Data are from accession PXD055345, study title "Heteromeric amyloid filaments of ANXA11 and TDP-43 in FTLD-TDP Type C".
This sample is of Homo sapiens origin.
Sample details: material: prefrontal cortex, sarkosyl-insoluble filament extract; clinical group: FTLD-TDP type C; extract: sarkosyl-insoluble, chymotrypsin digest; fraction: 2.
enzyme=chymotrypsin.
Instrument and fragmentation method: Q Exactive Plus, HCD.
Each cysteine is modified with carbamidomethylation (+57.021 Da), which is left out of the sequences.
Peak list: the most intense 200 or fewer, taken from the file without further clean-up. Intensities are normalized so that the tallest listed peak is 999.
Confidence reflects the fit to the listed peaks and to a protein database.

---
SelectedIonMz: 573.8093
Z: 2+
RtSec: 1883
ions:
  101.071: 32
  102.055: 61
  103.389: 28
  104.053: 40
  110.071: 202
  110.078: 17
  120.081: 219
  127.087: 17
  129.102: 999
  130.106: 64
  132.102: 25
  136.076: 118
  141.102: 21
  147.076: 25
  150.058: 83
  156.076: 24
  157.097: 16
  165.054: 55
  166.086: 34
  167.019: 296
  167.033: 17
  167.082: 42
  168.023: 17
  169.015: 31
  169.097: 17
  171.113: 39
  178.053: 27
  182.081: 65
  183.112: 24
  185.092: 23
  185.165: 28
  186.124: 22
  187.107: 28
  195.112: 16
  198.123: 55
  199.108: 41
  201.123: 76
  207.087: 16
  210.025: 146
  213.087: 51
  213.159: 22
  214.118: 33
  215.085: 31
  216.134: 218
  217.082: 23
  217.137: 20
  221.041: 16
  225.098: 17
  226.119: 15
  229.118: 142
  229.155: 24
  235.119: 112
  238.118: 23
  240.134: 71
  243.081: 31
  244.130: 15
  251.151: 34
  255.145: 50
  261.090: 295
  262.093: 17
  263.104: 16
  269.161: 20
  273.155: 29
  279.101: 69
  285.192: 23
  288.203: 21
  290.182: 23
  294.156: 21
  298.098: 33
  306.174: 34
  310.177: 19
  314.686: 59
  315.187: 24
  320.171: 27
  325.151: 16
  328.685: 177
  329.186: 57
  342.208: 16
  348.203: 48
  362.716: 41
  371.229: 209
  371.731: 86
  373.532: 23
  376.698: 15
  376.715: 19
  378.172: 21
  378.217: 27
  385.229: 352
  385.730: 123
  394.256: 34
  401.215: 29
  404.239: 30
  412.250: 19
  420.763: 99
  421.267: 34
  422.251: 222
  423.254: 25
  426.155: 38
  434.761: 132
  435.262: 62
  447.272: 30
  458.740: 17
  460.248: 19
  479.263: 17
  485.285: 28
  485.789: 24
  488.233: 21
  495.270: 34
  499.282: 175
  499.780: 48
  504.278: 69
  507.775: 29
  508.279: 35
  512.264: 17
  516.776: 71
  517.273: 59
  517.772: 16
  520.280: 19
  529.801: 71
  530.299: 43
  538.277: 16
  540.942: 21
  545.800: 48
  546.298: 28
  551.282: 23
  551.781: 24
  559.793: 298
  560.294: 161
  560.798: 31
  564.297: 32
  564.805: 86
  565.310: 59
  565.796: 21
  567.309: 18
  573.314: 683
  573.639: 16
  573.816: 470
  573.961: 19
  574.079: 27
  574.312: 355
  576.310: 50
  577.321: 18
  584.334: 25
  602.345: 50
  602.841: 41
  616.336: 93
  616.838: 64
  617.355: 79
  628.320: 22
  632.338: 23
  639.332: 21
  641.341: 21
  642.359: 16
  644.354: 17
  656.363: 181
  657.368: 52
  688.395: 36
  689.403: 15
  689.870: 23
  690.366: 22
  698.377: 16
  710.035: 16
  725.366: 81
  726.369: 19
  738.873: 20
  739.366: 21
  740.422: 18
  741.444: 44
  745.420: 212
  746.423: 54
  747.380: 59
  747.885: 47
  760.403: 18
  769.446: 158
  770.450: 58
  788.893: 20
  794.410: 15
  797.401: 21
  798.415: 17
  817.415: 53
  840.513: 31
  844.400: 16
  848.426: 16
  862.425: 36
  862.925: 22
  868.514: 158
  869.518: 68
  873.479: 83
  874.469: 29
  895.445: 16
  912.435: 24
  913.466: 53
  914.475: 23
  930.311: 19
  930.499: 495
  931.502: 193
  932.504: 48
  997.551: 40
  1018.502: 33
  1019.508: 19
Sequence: KGVHPHIVEM (0.99)
Mods: none
Elemental formula: C51H83N15O13S
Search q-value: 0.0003
Peptide ends: one end was not made by the enzyme
Ions assigned: immonium E at 102.055 | immonium M at 104.053 | immonium H at 110.071 | y1+ at 150.058 | b2-NH3+ at 169.097 | b2+ at 186.124 | b5-H2O++ at 251.151 | y2-H2O+ at 261.090 | y2-H2O+ M+1 at 262.093 | y2+ at 279.101 | b3+ at 285.192 | int. GVH at 294.156 | b6-NH3++ at 320.171 | b6++ at 328.685 | b6++ M+1 at 329.186 | int. PHI at 348.203 | b7-NH3++ at 376.715 | y3+ at 378.172 | b7++ at 385.229 | b7++ M+1 at 385.730 | a4+ at 394.256 | b4-H2O+ at 404.239 | b4+ at 422.251 | b4+ M+1 at 423.254 | b8++ at 434.761 | b8++ M+1 at 435.262 | int. PHIV at 447.272 | int. HIVE at 479.263 | b9++ at 499.282 | b9++ M+1 at 499.780 | p-H2O++ at 564.805 | p-H2O++ M+1 at 565.310 | int. PHIVE at 576.310 | b6-NH3+ at 639.332 | b6+ at 656.363 | b6+ M+1 at 657.368 | y6+ at 725.366 | y6+ M+1 at 726.369 | b7+ at 769.446 | b7+ M+1 at 770.450 | y7+ at 862.425 | b8+ at 868.514 | b8+ M+1 at 869.518 | b9+ at 997.551